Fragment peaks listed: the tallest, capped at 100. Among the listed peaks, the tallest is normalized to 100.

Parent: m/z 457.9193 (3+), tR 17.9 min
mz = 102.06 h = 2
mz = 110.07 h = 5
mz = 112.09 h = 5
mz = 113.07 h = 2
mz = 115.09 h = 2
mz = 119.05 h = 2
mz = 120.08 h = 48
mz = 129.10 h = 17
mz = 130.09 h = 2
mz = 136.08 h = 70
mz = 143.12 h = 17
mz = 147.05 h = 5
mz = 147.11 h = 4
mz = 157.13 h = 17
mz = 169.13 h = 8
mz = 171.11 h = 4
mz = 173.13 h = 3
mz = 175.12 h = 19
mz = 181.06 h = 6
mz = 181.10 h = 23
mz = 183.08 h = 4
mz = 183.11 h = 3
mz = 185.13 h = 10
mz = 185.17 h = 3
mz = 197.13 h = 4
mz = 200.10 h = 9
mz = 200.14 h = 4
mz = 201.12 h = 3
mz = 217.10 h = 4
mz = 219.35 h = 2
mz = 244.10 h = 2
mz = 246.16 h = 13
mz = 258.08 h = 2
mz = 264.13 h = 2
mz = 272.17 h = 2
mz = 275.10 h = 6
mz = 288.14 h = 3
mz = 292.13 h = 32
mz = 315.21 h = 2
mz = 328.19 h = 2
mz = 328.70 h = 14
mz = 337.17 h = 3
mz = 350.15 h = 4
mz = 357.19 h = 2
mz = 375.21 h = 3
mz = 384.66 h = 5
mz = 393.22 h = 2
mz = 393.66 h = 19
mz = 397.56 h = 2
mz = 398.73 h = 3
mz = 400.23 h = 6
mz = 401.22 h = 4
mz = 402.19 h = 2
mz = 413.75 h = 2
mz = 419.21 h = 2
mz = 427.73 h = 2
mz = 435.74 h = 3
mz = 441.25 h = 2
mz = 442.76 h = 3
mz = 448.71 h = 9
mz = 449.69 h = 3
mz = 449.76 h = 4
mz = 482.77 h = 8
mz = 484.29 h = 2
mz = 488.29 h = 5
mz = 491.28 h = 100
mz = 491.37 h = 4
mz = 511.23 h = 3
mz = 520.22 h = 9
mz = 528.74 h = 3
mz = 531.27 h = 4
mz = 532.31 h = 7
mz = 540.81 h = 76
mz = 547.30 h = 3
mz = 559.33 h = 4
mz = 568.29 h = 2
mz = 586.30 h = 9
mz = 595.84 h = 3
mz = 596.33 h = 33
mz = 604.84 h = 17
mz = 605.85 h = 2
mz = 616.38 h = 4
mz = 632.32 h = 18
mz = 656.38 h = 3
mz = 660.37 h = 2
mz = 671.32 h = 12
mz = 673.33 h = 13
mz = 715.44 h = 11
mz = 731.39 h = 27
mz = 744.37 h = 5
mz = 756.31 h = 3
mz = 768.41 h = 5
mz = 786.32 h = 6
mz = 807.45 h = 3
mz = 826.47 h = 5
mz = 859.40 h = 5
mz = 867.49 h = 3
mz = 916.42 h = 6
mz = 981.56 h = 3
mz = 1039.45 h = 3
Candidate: YQVPVEVRPER
ID confidence: near certain
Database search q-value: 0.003
Peptide ends: one end was not made by the enzyme
Stretches of unproven order: P4-V5, V7-R8, P9-E10
Peak assignments:
Imm-E	102.06
Imm-R-NH3	112.09
Imm-Y	136.08
internal VP-CO	169.13
y1	175.12
internal VP	197.13
a2	264.13
b2-NH3	275.10
b2	292.13
internal VEV	328.19
y5^2	328.70
y6^2	393.22
y3	401.22
y8-NH3^2	482.77
internal VEVR	484.29
y8^2	491.28
y9^2	540.81
y10-H2O^2	595.84
y10-NH3^2	596.33
y10^2	604.84
y5	656.38
y6-NH3	768.41
y8	981.56

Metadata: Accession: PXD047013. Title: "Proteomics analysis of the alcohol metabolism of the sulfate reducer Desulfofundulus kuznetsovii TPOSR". Sample species: Desulfofundulus sp. TPOSR. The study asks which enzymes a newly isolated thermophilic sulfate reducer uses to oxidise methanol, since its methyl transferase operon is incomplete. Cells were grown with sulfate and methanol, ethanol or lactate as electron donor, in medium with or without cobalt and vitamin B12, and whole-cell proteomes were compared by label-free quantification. The sample: strain: TPOSR (DSM 110707); genome: GCF_011393055.1; material: cells; treatment: lactate (20 mM) as electron donor; time: mid-exponential phase. The peptides result from digestion with trypsin. Recorded with HCD fragmentation (instrument: Orbitrap Exploris 480).